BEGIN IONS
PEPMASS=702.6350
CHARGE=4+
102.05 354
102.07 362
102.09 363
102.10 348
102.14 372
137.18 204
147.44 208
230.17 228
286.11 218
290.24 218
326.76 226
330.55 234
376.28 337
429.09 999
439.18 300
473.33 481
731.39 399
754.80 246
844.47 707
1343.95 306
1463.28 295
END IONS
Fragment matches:
376.28  y1 +K(tmt)
473.33  y2 +P
731.39  b5
844.47  b6 +L
439.18  internal PPED
102.05  imm. E
230.17  intact tag
Suggested sequence: (tmt)-EAETALPIEMDLAPPEDVALPK(tmt) (tentative, 60%)
Observed mass: 2806.511 Da

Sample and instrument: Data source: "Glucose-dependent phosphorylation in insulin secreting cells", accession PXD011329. In terms of species, the sample is from Rattus norvegicus. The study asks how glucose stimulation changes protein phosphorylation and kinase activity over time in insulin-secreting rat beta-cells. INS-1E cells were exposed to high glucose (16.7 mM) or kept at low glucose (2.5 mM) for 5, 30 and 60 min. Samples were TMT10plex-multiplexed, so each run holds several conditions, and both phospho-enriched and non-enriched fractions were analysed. Cleaved with trypsin. Source instrument: LTQ Orbitrap Elite.